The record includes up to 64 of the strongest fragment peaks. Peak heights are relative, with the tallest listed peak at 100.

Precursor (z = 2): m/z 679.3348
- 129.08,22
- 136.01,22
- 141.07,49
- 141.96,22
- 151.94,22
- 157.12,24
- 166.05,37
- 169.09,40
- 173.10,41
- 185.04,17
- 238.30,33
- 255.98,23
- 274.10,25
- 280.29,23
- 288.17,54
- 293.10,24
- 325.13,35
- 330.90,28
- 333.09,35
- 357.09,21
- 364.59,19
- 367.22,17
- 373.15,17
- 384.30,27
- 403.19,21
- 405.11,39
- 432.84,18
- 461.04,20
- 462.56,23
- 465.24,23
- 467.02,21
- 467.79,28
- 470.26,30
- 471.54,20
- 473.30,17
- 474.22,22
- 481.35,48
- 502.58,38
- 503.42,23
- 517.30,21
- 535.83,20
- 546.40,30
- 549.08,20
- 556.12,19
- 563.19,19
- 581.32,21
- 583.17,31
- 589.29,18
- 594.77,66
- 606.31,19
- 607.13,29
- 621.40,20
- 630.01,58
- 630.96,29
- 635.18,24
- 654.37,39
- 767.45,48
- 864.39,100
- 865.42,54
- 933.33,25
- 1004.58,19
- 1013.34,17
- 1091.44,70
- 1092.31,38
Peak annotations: y3 +ASR (333.09) | y4 +H (470.26) | y6 +AI (654.37) | y7 +L (767.45) | y7++ (384.30) | y8 +P (864.39) | y8++ (432.84) | b2 +AP (169.09) | b3 +S (255.98) | y1-H2O (157.12) | y10-H3PO4 (1004.58) | y11-H3PO4++ (546.40) | b7-H3PO4 (606.31) | a2 (141.07) | a6 (563.19) | parent-H3PO4++ (630.01) | y8 isotope (865.42)
Potential peptides:
* APSAS(+79.97)PLAIHASR, confident, 99%
Molecular formula: C55H93N18O20P
Calculated monoisotopic mass: 1356.6551 Da
Precursor mass error: -0.0 ppm
Neutral mass: 1356.655 Da
Order not shown by the fragments: A1-P2, A4-S5, A8-I9, A11-R13

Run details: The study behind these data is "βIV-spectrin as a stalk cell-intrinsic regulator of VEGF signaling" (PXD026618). The analysed material came from Mus musculus. Sample conditions: material: endothelial cells; extract: phosphopeptide enrichment, Fe-NTA. Recorded on Orbitrap Fusion Lumos. Expect fragment mass errors of up to 0.5 m/z.